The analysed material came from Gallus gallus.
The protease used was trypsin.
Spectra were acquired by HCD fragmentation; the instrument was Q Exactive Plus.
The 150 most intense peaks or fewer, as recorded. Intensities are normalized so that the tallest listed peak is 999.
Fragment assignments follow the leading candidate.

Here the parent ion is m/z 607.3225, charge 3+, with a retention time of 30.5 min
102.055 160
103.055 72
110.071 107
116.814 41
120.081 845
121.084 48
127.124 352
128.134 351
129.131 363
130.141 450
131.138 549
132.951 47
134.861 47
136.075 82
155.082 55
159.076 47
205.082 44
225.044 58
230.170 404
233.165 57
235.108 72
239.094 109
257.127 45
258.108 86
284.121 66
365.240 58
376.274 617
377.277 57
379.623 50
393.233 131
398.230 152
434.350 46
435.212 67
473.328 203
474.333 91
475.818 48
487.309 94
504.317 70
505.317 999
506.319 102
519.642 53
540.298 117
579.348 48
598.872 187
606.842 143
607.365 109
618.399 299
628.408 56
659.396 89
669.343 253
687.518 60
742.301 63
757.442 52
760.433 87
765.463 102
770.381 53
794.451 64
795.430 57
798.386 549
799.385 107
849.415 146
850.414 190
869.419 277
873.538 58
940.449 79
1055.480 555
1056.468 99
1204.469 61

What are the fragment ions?
immonium E 102.06, immonium F 120.08, immonium F isotope 121.08, reporter ion 127.12, reporter ion 128.13, reporter ion 129.13, reporter ion 130.14, reporter ion 131.14, immonium Y 136.08, cleaved tag 230.17, AAD internal 258.11, a1 365.24, y1 376.27, y1 isotope 377.28, b1 393.23, y2-18 487.31, y2 505.32, y2 isotope 506.32, b2 540.30, y3 618.40, b3 669.34, y4 765.46, b4 798.39, b4 isotope 799.39, b5 869.42, b6 940.45, b7 1055.48

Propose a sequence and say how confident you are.
[TMT6plex]-YFEEAADFIEK[TMT6plex]
Chance of being right: 0.99

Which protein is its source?
Dual specificity protein phosphatase (DUSP3, A0A1D5PI23), residues 100 to 110.

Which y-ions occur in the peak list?
y1, y2, y3 and y4.